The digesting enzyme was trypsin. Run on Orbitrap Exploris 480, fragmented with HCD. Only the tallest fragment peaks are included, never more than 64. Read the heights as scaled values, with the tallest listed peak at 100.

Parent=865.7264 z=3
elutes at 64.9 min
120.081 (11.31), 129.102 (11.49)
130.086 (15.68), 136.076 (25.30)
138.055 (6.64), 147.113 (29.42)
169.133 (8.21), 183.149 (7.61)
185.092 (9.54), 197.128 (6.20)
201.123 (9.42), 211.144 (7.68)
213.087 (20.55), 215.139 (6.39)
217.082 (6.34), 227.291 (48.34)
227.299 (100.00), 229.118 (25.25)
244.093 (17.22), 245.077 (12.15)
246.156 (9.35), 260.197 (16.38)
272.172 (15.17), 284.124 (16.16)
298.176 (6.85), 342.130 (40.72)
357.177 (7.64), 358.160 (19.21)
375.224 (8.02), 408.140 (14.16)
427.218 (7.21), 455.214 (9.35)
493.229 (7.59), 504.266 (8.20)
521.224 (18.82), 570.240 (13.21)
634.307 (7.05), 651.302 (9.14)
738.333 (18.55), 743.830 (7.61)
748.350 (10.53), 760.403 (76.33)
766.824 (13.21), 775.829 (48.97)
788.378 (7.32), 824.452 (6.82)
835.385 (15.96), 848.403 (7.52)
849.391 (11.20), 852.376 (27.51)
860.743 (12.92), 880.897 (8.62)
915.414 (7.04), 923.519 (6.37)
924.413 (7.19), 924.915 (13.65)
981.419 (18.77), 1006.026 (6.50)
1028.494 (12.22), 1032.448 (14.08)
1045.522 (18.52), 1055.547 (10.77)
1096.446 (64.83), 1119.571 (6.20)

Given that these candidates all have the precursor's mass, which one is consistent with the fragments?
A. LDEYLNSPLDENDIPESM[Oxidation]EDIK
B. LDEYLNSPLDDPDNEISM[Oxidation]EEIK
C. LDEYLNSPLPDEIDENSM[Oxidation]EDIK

Chosen: C (LDEYLNSPLPDEIDENSM[Oxidation]EDIK). Ion matches (b and y): 17 for A, 13 for B and 19 for C.

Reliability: 99%
Fragment annotation: 147.113 -> y1, 260.197 -> y2, 375.224 -> y3, 504.266 -> y4, 651.302 -> y5, 738.333 -> y6, 852.376 -> y7, 981.419 -> y8, 1096.446 -> y9, 775.829 -> y13^2, 880.897 -> y15^2, 924.413 -> y16^2, 229.118 -> b2, 358.160 -> b3, 521.224 -> b4, 634.307 -> b5, 748.350 -> b6, 835.385 -> b7, 1045.522 -> b9, 129.102 -> y1-18, 130.086 -> y1-17, 788.378 -> y7-64, 1032.448 -> y9-64, 743.830 -> y13-64^2, 766.824 -> y13-18^2, 915.414 -> b8-17, 1028.494 -> b9-17, 201.123 -> a2, 493.229 -> a4, 183.149 -> int PL-28, 185.092 -> int SP, 211.144 -> int PL, 213.087 -> int PD, 217.082 -> int DE-28, 244.093 -> int EN, 245.077 -> int DE, 298.176 -> int SPL, 342.130 -> int PDE, 408.140 -> int DEY, 455.214 -> int LPDE, 570.240 -> int PDEID, 136.076 -> Y immonium, 924.915 -> y16^2 iso1